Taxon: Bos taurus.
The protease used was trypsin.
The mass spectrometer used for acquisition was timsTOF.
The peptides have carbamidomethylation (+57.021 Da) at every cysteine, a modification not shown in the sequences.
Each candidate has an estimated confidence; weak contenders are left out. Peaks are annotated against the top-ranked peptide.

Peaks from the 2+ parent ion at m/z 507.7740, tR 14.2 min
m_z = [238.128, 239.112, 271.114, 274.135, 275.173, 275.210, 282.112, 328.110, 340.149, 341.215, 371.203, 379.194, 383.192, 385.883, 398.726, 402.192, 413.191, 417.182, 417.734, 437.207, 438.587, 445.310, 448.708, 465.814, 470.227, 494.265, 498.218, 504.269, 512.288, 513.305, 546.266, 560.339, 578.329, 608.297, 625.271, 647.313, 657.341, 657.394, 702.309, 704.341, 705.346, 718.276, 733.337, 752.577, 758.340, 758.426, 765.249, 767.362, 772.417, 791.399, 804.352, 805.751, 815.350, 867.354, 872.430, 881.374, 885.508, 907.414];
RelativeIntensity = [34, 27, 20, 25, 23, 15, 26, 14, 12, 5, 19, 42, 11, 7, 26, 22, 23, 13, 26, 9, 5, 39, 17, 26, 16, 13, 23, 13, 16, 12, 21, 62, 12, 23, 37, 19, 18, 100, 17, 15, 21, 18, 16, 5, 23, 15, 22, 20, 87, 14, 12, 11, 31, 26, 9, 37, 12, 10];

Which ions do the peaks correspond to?
- 275.21: y2
- 340.15: b3-H2O
- 383.19: int. PDGL
- 437.21: b4-H2O
- 445.31: y4
- 560.34: y5
- 657.39: y6
- 772.42: y7
- 885.51: y8

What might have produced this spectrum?
ELDPDGLKK
Probability correct: 99%
Could also be: none close

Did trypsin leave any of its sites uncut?
missed=1; after K8.

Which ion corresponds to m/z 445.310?
The peak at m/z 445.310 is the ion y4, which here means the last 4 residues (GLKK), charge 1+.

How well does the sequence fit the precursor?
The calculated m/z is 507.7769, so the error is -5.8 ppm.

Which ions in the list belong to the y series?
y2, y4, y5, y6, y7 and y8.